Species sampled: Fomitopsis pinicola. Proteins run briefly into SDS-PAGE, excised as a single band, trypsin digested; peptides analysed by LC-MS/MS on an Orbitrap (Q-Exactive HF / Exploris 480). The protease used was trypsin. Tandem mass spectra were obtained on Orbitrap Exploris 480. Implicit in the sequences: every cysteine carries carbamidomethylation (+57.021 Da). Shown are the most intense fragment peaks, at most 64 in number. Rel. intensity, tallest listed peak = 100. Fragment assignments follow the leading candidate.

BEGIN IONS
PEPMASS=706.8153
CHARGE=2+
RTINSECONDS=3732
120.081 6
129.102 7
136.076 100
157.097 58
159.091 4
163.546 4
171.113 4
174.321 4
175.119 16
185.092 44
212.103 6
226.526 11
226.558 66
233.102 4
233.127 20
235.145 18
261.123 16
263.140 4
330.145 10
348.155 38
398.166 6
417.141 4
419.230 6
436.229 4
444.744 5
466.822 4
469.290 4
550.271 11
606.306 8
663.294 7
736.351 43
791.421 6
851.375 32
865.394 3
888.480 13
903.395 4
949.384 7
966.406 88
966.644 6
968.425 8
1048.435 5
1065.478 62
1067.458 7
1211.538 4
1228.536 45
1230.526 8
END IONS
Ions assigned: 120.081 [F immonium]; 136.076 [Y immonium]; 157.097 [a2]; 159.091 [W immonium]; 175.119 [y1]; 185.092 [b2]; 233.127 [int. PY-28]; 235.145 [int. YV-28]; 261.123 [int. PY]; 263.140 [int. YV]; 330.145 [b3-18]; 348.155 [b3]; 417.141 [int. DDW]; 436.229 [y3]; 550.271 [y4]; 663.294 [y10^2]; 736.351 [y5]; 851.375 [y6]; 949.384 [y7-17]; 966.406 [y7]; 1065.478 [y8]; 1228.536 [y9]
Interpretation: SPYVDDWNFNR [0.99]
Modifications: none
Chemical formula: C64H85N17O20
Precursor error: +0.3 ppm
Cleavages seen: 9 of 10
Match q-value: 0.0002